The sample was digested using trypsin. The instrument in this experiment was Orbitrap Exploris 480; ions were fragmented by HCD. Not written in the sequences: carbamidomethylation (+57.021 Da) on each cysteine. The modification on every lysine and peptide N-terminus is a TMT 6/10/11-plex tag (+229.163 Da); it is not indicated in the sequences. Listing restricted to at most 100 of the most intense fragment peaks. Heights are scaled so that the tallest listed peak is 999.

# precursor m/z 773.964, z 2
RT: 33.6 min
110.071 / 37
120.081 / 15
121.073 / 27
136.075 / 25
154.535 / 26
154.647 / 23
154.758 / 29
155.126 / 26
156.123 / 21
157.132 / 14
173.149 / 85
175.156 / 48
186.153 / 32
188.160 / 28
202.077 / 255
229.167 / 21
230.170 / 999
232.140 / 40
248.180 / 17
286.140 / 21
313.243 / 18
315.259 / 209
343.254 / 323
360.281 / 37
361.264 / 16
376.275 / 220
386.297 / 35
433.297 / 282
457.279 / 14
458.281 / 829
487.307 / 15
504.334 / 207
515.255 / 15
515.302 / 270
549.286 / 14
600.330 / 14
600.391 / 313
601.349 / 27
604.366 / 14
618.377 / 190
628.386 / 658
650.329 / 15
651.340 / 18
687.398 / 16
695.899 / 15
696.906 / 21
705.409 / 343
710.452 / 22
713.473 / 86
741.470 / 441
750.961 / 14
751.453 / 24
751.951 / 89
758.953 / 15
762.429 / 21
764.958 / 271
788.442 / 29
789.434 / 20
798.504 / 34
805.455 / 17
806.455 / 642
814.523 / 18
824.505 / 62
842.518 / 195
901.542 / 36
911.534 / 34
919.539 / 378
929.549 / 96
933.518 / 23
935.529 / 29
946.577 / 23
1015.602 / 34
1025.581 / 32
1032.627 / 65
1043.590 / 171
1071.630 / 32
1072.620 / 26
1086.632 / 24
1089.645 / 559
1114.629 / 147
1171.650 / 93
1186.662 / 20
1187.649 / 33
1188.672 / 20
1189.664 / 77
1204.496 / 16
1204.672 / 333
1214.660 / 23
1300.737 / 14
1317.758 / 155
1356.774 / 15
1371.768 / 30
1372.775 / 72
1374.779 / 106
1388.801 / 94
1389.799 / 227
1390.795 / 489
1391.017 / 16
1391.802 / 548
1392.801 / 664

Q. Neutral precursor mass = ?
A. It is 1545.913 Da, since (m/z − 1.00728) × 2 gives that value.

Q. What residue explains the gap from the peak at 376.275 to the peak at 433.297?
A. Gap 57.022: glycine (G), residue mass 57.021.

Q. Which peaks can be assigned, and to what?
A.
230.170 tag ion
286.140 int. N[Deamidated]GL
315.259 a_1
343.254 b_1
376.275 y_1
433.297 y_2
458.281 b_2
487.307 a_3
504.334 y_3
515.302 b_3
600.391 a_4
601.349 y_4-NH3
618.377 y_4
628.386 b_4
687.398 y_5-H2O
705.409 y_5
713.473 a_5
741.470 b_5
764.958 precursor-H2O²⁺
788.442 y_6-H2O
789.434 y_6-NH3
806.455 y_6
814.523 a_6
824.505 b_6-H2O
842.518 b_6
911.534 b_7-H2O
919.539 y_7
929.549 b_7
1015.602 y_8-NH3
1025.581 b_8-H2O
1032.627 y_8
1043.590 b_8
1071.630 y_9-H2O
1072.620 y_9-NH3
1086.632 a_9
1089.645 y_9
1114.629 b_9
1171.650 b_10
1186.662 y_10-H2O
1187.649 y_10-NH3
1204.672 y_10

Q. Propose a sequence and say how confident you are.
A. LN[Deamidated]GLITSNAGK
Posterior probability: 99%

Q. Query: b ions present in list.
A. b1, b2, b3, b4, b5, b6, b7, b8, b9 and b10.

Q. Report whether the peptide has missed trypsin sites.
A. None were missed.

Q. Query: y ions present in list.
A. y1, y2, y3, y4, y5, y6, y7, y8, y9 and y10.